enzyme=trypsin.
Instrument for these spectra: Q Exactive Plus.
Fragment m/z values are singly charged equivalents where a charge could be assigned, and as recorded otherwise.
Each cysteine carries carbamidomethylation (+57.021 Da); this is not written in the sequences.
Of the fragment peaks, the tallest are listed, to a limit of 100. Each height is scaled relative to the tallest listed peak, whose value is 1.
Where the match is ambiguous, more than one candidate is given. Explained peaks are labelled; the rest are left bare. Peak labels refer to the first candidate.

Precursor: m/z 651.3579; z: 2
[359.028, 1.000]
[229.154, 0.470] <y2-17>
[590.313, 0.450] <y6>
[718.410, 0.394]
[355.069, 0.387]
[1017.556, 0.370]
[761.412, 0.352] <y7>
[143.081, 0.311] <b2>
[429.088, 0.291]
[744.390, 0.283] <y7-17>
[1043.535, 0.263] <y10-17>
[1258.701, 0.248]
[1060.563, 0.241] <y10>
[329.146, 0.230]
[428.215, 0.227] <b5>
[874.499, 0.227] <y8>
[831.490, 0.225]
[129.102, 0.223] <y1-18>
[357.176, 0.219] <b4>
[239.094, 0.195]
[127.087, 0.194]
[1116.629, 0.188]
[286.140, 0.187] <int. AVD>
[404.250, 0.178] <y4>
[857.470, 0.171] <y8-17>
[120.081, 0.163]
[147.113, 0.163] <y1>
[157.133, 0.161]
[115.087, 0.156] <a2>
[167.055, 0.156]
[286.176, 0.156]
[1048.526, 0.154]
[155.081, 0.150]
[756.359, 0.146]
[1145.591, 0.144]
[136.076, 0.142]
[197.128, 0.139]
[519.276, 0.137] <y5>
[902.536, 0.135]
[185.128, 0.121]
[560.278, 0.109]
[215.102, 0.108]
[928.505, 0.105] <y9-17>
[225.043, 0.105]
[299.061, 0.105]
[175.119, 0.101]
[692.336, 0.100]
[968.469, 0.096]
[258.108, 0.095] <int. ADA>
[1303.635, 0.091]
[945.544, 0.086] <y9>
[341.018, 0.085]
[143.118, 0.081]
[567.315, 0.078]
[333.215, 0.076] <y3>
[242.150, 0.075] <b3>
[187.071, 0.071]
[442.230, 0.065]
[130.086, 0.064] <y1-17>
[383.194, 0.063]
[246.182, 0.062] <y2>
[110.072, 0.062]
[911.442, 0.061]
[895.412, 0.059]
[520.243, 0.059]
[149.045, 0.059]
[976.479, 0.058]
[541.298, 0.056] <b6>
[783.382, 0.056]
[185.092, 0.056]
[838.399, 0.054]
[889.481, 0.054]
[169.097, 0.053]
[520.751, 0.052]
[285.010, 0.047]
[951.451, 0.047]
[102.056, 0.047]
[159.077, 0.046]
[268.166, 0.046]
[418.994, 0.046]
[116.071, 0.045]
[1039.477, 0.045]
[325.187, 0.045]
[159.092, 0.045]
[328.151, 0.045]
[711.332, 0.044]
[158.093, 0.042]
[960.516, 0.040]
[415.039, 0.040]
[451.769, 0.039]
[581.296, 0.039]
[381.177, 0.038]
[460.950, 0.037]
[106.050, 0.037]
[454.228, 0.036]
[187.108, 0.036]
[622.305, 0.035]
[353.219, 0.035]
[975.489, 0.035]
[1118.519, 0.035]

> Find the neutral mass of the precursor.
In daltons, 1300.701, from (m/z − 1.00728) × 2.

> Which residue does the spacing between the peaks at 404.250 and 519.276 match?
A residue mass of 115.027, that of aspartate (D), matches the observed gap of 115.026.

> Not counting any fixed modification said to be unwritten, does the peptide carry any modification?
Yes. Modification list: carbamylation on K7.

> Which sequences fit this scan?
AAVDAIK[+43.0058]ADASVK, strong, 90%